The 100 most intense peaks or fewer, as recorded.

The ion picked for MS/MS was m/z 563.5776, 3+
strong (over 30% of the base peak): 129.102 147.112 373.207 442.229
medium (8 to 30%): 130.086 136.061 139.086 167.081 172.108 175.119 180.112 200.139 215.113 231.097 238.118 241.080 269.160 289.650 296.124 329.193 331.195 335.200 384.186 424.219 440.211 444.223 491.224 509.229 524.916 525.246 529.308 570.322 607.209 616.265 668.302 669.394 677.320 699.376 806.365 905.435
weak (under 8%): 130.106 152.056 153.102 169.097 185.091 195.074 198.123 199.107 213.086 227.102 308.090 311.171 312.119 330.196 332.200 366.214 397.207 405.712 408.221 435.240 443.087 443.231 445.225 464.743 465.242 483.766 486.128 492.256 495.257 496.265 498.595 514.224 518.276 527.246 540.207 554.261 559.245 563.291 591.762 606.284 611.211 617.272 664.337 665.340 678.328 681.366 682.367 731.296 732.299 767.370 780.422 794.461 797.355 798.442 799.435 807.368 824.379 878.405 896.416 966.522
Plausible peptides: {"EEAKS(+79.97)PAEVKS(+79.97)PEK": "confident, 99%"}
Modified residues: phosphorylation on S5 and phosphorylation on S11 | Formula: C65H111N17O31P2 | Mass error: +0.2 ppm | Backbone bonds with an ion: 7 of 13 | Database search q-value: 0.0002 | Order not fixed by the main ion series: E1-K4, S5-A7, P12-E13
Marked peaks: 129.102 is y1-H2O, 130.086 is y1-NH3, 130.106 is y1-H2O iso1, 147.112 is y1, 231.097 is a2, 241.080 is b2-H2O, 312.119 is b3-H2O, 335.200 is y6-H3PO4^2, 373.207 is y3, 384.186 is y6^2, 397.207 is internal PAEV, 435.240 is y8-H3PO4^2, 440.211 is b4-H2O, 442.229 is y4-H3PO4, 443.231 is y4-H3PO4 iso1, 483.766 is y9-H3PO4^2, 527.246 is b5-H3PO4, 540.207 is y4, 570.322 is y5-H3PO4, 607.209 is b5-H2O, 616.265 is y10^2, 668.302 is y5, 669.394 is y6-H3PO4, 767.370 is y6, 798.442 is y7-H3PO4, 824.379 is b8-H3PO4, 878.405 is y7-H2O, 896.416 is y7, 966.522 is y9-H3PO4

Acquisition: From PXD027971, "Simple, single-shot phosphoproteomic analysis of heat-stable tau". Species listed for the study: Macaca mulatta and Rattus norvegicus. Recorded for this sample: material: dorsolateral prefrontal cortex; time: 15.5 years of age; age group: young; extract: heat-stable fraction, TiO2 phosphopeptide enrichment. For digestion, trypsin was used. What were the spectra measured on? Q Exactive.